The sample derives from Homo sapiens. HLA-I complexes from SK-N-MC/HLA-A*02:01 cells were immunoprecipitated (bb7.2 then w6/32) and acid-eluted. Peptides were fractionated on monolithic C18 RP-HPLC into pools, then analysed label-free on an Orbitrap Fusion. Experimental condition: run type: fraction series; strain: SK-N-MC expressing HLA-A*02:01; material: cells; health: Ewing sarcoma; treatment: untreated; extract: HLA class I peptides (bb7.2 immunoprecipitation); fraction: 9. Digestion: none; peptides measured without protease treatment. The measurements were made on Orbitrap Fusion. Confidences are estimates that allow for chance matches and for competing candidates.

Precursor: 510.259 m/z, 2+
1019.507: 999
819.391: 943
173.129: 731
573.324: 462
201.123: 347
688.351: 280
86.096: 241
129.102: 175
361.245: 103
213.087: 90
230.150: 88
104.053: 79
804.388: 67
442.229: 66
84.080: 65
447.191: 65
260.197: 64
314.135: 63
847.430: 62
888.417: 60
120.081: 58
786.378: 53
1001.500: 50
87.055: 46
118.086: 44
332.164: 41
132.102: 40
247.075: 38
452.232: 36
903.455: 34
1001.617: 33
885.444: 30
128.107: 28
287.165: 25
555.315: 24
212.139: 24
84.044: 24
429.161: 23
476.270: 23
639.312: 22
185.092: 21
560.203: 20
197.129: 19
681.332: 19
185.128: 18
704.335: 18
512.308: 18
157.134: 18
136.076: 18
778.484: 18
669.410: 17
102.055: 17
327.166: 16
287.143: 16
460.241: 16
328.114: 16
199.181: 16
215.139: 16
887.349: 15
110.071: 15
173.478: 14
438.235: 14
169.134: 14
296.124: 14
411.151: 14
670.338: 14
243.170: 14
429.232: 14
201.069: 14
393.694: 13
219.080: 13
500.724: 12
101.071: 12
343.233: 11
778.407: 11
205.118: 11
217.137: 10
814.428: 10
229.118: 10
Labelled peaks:
  132.102 y1+ +L
  260.197 y2+ +K
  361.245 y3+ +T
  476.270 y4+ +D
  573.324 y5+ +P
  287.165 y5++
  688.351 y6+ +D
  819.391 y7+ +M
  201.123 b2+ +SL
  332.164 b3+ +M
  447.191 b4+ +D
  888.417 b8+
  243.170 y2-NH3+
  343.233 y3-H2O+
  555.315 y5-H2O+
  670.338 y6-H2O+
  173.129 a2+
  1019.507 p+
  185.092 int DP-CO
  212.139 int TK-H2O
  213.087 int DP
  219.080 int MD-CO
  230.150 int TK
  247.075 int MD
  296.124 int PDT-H2O
  314.135 int PDT
  328.114 int DPD
  429.161 int DPDT
  442.229 int PDTK
  84.080 imm(K-NH3)
  86.096 imm(L/I)
  104.053 imm(M)
Likeliest peptide: SLMDPDTKL
Estimated probability: 0.99
Monoisotopic mass: 1018.5005 Da
Cleavages seen: 7 of 8
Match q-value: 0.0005
Observed mass: 1018.503 Da
Order taken from the database: S1-L2